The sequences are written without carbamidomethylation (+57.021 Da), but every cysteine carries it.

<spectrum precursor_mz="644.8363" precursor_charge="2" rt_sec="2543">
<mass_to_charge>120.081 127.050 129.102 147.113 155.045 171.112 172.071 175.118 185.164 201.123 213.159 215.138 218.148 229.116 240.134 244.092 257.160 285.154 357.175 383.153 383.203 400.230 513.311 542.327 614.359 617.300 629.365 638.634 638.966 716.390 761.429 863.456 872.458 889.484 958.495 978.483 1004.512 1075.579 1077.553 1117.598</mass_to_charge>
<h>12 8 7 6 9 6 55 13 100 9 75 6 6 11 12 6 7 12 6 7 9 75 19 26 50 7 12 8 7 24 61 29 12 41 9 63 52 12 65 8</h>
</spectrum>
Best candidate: GNLDQFTLPGAR (confident, 99%)
Mods: none
Elemental formula: C56H89N17O18
Theoretical neutral mass: 1287.6571 Da
Precursor error: +0.7 ppm
Share of listed intensity explained: 50%
Backbone bonds with an ion: 8 of 11
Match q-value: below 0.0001
Peaks accounted for: 120.081 (imm. F) | 155.045 (b2-NH3) | 172.071 (b2) | 175.118 (y1) | 201.123 (internal LD-CO) | 215.138 (internal TL) | 229.116 (internal LD) | 244.092 (internal DQ) | 257.160 (a3) | 285.154 (b3) | 357.175 (internal LDQ) | 383.153 (b4-NH3) | 383.203 (y4-NH3) | 400.230 (y4) | 513.311 (y5) | 614.359 (y6) | 761.429 (y7) | 872.458 (y8-NH3) | 889.484 (y8) | 1004.512 (y9) | 1117.598 (y10)

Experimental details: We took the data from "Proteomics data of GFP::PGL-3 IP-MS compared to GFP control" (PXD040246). The sample analysed here came from Caenorhabditis elegans. Sample details: material: embryos; treatment: heat stress (26 °C); extract: GFP-Trap immunoprecipitation. Protease: trypsin. Which instrument and fragmentation? Orbitrap Exploris 480 and HCD.